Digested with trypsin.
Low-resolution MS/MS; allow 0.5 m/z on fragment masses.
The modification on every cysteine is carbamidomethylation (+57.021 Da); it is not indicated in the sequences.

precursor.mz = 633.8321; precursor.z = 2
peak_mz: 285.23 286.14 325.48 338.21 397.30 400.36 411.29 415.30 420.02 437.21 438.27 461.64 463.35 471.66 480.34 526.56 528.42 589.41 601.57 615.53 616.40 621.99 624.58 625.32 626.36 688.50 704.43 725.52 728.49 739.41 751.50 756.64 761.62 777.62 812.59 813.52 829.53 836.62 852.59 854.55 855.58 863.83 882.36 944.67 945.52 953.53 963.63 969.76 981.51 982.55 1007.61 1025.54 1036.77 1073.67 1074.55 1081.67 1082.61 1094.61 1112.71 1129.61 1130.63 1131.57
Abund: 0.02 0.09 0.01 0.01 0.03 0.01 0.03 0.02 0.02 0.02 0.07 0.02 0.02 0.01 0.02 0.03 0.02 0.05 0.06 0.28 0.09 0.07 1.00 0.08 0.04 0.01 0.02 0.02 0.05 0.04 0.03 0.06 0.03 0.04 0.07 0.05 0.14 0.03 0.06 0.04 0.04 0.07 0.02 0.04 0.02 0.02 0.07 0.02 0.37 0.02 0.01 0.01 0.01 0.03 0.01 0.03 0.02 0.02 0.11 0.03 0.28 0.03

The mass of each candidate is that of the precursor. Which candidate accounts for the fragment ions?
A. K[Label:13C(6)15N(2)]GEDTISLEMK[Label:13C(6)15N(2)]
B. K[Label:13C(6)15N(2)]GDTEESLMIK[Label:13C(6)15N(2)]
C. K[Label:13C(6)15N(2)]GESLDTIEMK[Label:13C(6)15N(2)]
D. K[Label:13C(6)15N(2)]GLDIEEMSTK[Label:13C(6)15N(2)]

Pick A, K[Label:13C(6)15N(2)]GEDTISLEMK[Label:13C(6)15N(2)]. How many b and y ions does each candidate match? 14 for A, 4 for B, 10 for C and 5 for D.

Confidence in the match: 99%
Peak annotations: 286.14: y(2); 397.30: y(3)-H2O; 415.30: y(3); 438.27: b(4); 528.42: y(4); 615.53: y(5); 616.40: y(5) isotope; 624.58: p-H2O 2+; 728.49: y(6); 739.41: b(7); 812.59: y(7)-NH3; 829.53: y(7); 852.59: b(8); 944.67: y(8); 945.52: y(8) isotope; 963.63: b(9)-H2O; 981.51: b(9); 982.55: b(9) isotope; 1073.67: y(9); 1074.55: y(9) isotope; 1094.61: b(10)-H2O; 1112.71: b(10); 1130.63: y(10); 1131.57: y(10) isotope